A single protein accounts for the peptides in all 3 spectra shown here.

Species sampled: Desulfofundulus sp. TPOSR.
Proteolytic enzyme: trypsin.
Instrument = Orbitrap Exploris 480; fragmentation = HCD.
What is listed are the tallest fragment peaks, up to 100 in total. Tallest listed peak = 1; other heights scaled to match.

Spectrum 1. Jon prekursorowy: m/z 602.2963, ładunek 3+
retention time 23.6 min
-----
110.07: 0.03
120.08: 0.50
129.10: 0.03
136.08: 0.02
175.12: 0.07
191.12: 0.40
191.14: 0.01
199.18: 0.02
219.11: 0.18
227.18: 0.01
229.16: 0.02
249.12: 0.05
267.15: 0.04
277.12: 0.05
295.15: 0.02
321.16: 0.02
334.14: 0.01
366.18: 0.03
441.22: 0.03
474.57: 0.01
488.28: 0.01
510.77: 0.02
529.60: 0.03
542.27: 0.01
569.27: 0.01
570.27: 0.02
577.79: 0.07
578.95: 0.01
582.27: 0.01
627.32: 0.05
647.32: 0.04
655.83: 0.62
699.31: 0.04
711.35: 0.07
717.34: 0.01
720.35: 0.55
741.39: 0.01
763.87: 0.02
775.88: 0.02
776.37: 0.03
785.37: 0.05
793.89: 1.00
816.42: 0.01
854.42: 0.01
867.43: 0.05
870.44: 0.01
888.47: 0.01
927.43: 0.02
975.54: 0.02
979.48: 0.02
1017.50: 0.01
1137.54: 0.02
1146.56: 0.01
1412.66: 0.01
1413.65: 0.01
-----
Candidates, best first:
* AFFEGVARVEEEHER (confidence 99%)
Assigned peaks: 110.07 = imm H | 120.08 = imm F | 175.12 = y1 | 191.12 = a2 | 219.11 = b2 | 267.15 = internal FF-CO | 277.12 = y4-NH3^2 | 295.15 = internal FF | 334.14 = internal FEG | 366.18 = b3 | 441.22 = y3 | 529.60 = y13^3 | 542.27 = y8^2 | 569.27 = y9-NH3^2 | 570.27 = y4 | 577.79 = y9^2 | 627.32 = y10^2 | 647.32 = y11-NH3^2 | 655.83 = y11^2 | 699.31 = y5 | 711.35 = y12-H2O^2 | 720.35 = y12^2 | 785.37 = y13-NH3^2 | 793.89 = y13^2 | 867.43 = y14^2 | 927.43 = y7 | 1137.54 = y9-NH3

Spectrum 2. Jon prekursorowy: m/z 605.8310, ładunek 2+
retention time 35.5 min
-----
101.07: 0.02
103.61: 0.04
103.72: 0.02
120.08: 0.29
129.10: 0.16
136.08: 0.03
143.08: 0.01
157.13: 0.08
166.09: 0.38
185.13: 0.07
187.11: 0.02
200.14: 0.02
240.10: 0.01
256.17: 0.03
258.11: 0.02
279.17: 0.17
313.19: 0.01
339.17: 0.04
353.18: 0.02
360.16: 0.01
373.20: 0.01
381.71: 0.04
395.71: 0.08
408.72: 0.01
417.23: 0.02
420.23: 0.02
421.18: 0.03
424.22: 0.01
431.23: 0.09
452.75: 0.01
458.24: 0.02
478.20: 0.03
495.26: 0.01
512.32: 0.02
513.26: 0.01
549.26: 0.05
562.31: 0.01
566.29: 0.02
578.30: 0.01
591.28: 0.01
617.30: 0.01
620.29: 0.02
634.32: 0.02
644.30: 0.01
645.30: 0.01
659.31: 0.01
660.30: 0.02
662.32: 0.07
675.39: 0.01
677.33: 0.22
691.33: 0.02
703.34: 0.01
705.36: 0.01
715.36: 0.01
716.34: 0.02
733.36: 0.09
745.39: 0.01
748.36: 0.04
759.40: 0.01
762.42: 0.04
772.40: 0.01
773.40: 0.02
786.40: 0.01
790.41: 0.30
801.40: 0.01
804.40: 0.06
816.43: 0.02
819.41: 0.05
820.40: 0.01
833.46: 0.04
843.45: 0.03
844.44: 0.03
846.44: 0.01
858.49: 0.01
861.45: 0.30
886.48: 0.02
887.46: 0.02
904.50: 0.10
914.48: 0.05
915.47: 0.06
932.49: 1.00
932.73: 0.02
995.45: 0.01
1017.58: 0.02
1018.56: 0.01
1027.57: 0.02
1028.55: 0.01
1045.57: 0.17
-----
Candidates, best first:
* KAGYEQIAAIF (confidence 99%)
Assigned peaks: 101.07 = imm Q | 120.08 = imm F | 136.08 = imm Y | 143.08 = internal AA | 157.13 = internal IA-CO | 166.09 = y1 | 185.13 = internal IA | 200.14 = b2 | 240.10 = internal EQ-H2O | 256.17 = internal IAA | 258.11 = internal EQ | 279.17 = y2 | 339.17 = b6^2 | 395.71 = b7^2 | 420.23 = b4 | 421.18 = internal YEQ | 431.23 = b8^2 | 458.24 = b9-NH3^2 | 478.20 = internal GYEQ | 659.31 = b6-H2O | 660.30 = b6-NH3 | 677.33 = b6 | 762.42 = a7 | 772.40 = b7-H2O | 790.41 = b7 | 833.46 = a8 | 843.45 = b8-H2O | 861.45 = b8 | 904.50 = a9 | 914.48 = b9-H2O | 932.49 = b9 | 1017.58 = a10 | 1027.57 = b10-H2O | 1028.55 = b10-NH3 | 1045.57 = b10

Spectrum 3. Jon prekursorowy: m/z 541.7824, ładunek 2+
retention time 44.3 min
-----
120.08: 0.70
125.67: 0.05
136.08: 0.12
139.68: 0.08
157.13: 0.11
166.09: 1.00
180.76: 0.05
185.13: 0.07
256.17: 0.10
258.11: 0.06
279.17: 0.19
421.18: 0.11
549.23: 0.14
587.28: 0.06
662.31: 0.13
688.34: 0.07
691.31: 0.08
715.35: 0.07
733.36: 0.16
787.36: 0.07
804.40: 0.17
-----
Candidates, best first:
* AGYEQIAAIF (confidence 99%)
Assigned peaks: 120.08 = imm F | 136.08 = imm Y | 157.13 = internal IA-CO | 166.09 = y1 | 185.13 = internal IA | 256.17 = internal IAA | 258.11 = internal EQ | 279.17 = y2 | 421.18 = b4 | 549.23 = b5 | 715.35 = b7-H2O | 733.36 = b7 | 787.36 = b8-NH3 | 804.40 = b8

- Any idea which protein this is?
  Rubrerythrin (SAMN02745219_03239, A0A1M6LTK3, Desulfofundulus thermosubterraneus).

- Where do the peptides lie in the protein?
  KAGYEQIAAIF (36-46), AGYEQIAAIF (37-46), AFFEGVARVEEEHER (106-120).

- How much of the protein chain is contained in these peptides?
  Covered residues: 26/178 (15%).